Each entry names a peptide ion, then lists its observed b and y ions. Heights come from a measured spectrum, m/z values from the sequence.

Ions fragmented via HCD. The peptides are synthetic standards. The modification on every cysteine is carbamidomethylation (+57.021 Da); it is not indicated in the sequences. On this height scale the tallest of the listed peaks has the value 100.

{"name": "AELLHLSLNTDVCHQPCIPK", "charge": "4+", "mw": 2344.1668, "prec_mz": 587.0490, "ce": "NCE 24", "mz": [147.113, 201.087, 244.166, 314.171, 339.203, 382.719, 427.255, 439.261, 440.229, 452.213, 490.227, 496.282, 520.244, 527.922, 546.806, 564.314, 569.778, 604.320, 614.333, 627.292, 640.314, 677.816, 678.008, 715.703, 734.837, 742.392, 758.717, 764.430, 791.379, 834.895, 891.437, 991.557], "intensity": [2, 37, 10, 3, 2, 4, 2, 3, 3, 3, 2, 5, 2, 2, 4, 2, 15, 4, 8, 17, 17, 20, 16, 100, 16, 3, 20, 8, 4, 7, 7, 3], "annotation": ["y1", "b2", "y2", "b3", "b6^2", "b7^2", "b4", "b8^2", "y7^2", "y11^3", "y12^3", "b9^2", "y8^2", "y13^3", "b10^2", "b5", "y9^2", "b11^2", "y5", "y10^2", "y16^3", "y11^2", "y17^3", "y18^3", "y12^2", "y6", "y19^3", "b7", "y13^2", "y14^2", "y15^2", "b9"]}

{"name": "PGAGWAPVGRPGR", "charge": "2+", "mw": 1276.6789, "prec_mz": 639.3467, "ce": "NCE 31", "mz": [155.081, 175.119, 226.119, 283.140, 329.193, 469.219, 526.791, 540.257, 562.310, 590.820, 738.437, 809.474, 949.500], "intensity": [14, 63, 29, 34, 40, 33, 14, 82, 13, 31, 100, 50, 26], "annotation": ["b2", "y1", "b3", "b4", "y3", "b5", "y10^2", "b6", "y11^2", "y12^2", "y7", "y8", "b10"]}

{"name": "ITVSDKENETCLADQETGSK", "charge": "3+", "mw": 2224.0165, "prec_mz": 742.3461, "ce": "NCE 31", "mz": [147.113, 215.139, 234.145, 291.166, 392.214, 521.257, 554.751, 649.315, 764.342, 835.379, 852.891, 855.386, 887.447, 948.463, 956.415, 967.936, 1005.950, 1016.490, 1056.474, 1108.494, 1209.542, 1452.627, 1581.670], "intensity": [19, 63, 10, 18, 28, 23, 12, 40, 77, 100, 15, 11, 9, 49, 40, 16, 59, 18, 38, 34, 16, 10, 8], "annotation": ["y1", "b2", "y2", "y3", "y4", "y5", "y10^2", "y6", "y7", "y8", "b15^2", "y15^2", "b8", "y9", "y17^2", "b17^2", "y18^2", "b9", "y19^2", "y10", "y11", "y13", "y14"]}

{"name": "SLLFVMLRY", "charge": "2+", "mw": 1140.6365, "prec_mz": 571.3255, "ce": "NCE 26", "mz": [182.081, 201.123, 314.207, 338.182, 341.191, 414.725, 451.266, 461.276, 471.267, 480.789, 560.344, 582.307, 681.375, 691.385, 828.444, 941.528, 960.570], "intensity": [7, 60, 42, 7, 1, 2, 12, 12, 11, 3, 5, 46, 80, 1, 100, 61, 6], "annotation": ["y1", "b2", "b3", "y2", "y5^2", "y6^2", "y3", "b4", "y7^2", "b8^2", "b5", "y4", "y5", "b6", "y6", "y7", "b8"]}

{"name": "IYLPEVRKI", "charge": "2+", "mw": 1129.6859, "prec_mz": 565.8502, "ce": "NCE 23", "mz": [132.102, 260.197, 277.155, 371.235, 390.239, 427.777, 509.308, 515.366, 644.409, 741.462, 854.546, 1017.609], "intensity": [8, 12, 65, 15, 20, 37, 12, 2, 2, 100, 21, 3], "annotation": ["y1", "y2", "b2", "y6^2", "b3", "y7^2", "y8^2", "y4", "y5", "y6", "y7", "y8"]}

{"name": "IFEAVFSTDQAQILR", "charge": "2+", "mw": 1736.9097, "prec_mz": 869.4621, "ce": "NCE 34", "mz": [175.119, 261.160, 288.203, 390.202, 401.287, 461.239, 529.346, 560.308, 589.812, 600.383, 707.376, 728.441, 843.468, 944.516, 1031.548, 1178.616, 1277.685, 1348.722, 1477.765, 1624.833], "intensity": [11, 42, 8, 29, 7, 28, 7, 5, 1, 8, 1, 29, 15, 22, 61, 100, 26, 15, 10, 1], "annotation": ["y1", "b2", "y2", "b3", "y3", "b4", "y4", "b5", "y10^2", "y5", "b6", "y6", "y7", "y8", "y9", "y10", "y11", "y12", "y13", "y14"]}

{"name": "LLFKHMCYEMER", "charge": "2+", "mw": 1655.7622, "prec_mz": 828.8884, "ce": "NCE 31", "mz": [175.119, 227.175, 304.162, 374.244, 435.202, 502.339, 564.245, 578.223, 639.398, 642.270, 715.804, 727.308, 770.438, 772.346, 887.339, 930.469, 1018.379, 1093.532, 1155.438, 1222.575, 1283.533, 1430.601, 1482.658], "intensity": [16, 38, 2, 6, 10, 3, 6, 44, 2, 23, 32, 9, 5, 11, 31, 2, 55, 2, 100, 2, 14, 10, 2], "annotation": ["y1", "b2", "y2", "b3", "y3", "b4", "y4", "y8^2", "b5", "y9^2", "y10^2", "y5", "b6", "y11^2", "y6", "b7", "y7", "b8", "y8", "b9", "y9", "y10", "b11"]}

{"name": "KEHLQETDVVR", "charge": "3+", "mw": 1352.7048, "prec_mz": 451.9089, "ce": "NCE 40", "mz": [175.119, 198.106, 254.648, 258.145, 274.187, 318.677, 373.256, 395.204, 488.283, 508.288, 589.330, 718.373, 846.432], "intensity": [93, 3, 18, 8, 44, 4, 100, 39, 84, 14, 60, 41, 10], "annotation": ["y1", "b3^2", "b4^2", "b2", "y2", "b5^2", "y3", "b3", "y4", "b4", "y5", "y6", "y7"]}

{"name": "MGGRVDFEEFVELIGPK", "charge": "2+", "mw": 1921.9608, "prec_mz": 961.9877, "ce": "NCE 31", "mz": [147.113, 244.166, 301.187, 414.271, 527.355, 584.758, 616.287, 634.292, 698.814, 892.398, 1021.441, 1168.509, 1267.578, 1396.620, 1509.704, 1622.788, 1679.810], "intensity": [17, 47, 100, 38, 15, 18, 23, 17, 19, 15, 18, 19, 27, 45, 39, 31, 26], "annotation": ["y1", "y2", "y3", "y4", "y5", "b10^2", "b6", "b11^2", "b12^2", "b8", "b9", "b10", "b11", "b12", "b13", "b14", "b15"]}

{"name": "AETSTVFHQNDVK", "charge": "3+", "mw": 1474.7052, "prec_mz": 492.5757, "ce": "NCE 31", "mz": [147.113, 201.087, 246.181, 370.688, 444.222, 493.756, 544.280, 587.796, 603.310, 638.320, 702.841, 740.369, 887.437, 986.505], "intensity": [70, 73, 79, 6, 23, 20, 27, 30, 20, 100, 13, 35, 46, 15], "annotation": ["y1", "b2", "y2", "y6^2", "y7^2", "y8^2", "y9^2", "y10^2", "y5", "y11^2", "y12^2", "y6", "y7", "y8"]}

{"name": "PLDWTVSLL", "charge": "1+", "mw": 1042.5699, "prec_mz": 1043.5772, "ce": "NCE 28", "mz": [211.144, 326.171, 512.250, 613.298, 712.366, 799.398, 912.483], "intensity": [8, 100, 40, 56, 36, 36, 17], "annotation": ["b2", "b3", "b4", "b5", "b6", "b7", "b8"]}

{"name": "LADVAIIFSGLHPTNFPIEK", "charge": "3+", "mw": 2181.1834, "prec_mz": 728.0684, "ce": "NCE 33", "mz": [147.113, 185.128, 276.155, 300.155, 389.239, 399.224, 470.261, 473.256, 486.292, 541.785, 583.345, 598.327, 626.838, 633.361, 670.354, 743.888, 747.404, 800.430, 848.451, 848.956, 856.972, 892.491, 942.025, 945.504, 999.538, 1035.057, 1082.563, 1195.647, 1252.668, 1339.700, 1486.769, 1599.853], "intensity": [18, 48, 17, 100, 3, 28, 30, 2, 38, 9, 10, 1, 7, 7, 17, 35, 8, 47, 34, 12, 30, 35, 6, 62, 12, 5, 15, 2, 8, 11, 12, 5], "annotation": ["y1", "b2", "y2", "b3", "y3", "b4", "b5", "y8^2", "y4", "y9^2", "b6", "y10^2", "y11^2", "y5", "y12^2", "y13^2", "y6", "y14^2", "y7", "b16^2", "y15^2", "y16^2", "y17^2", "y8", "y18^2", "y19^2", "y9", "y10", "y11", "y12", "y13", "y14"]}

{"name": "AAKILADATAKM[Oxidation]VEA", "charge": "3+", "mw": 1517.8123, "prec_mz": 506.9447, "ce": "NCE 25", "mz": [143.081, 219.098, 271.176, 284.694, 297.152, 318.166, 332.670, 342.208, 377.727, 383.194, 384.261, 418.713, 428.250, 465.201, 497.345, 527.816, 568.382, 593.296, 601.334, 650.868, 664.333, 683.409, 688.876, 715.390, 724.395, 754.446, 765.381, 836.418, 855.493, 926.531, 951.445, 1054.625], "intensity": [10, 12, 8, 3, 1, 1, 4, 19, 18, 14, 20, 2, 19, 2, 25, 8, 21, 19, 57, 100, 36, 54, 5, 62, 4, 36, 21, 4, 9, 7, 2, 17], "annotation": ["b2", "y2", "b3", "b6^2", "y5^2", "y3", "y6^2", "b7^2", "b8^2", "y7^2", "b4", "y8^2", "b9^2", "y4", "b5", "b11^2", "b6", "y5", "b12^2", "b13^2", "y6", "b7", "y13^2", "b14^2", "y14^2", "b8", "y7", "y8", "b9", "b10", "y9", "b11"]}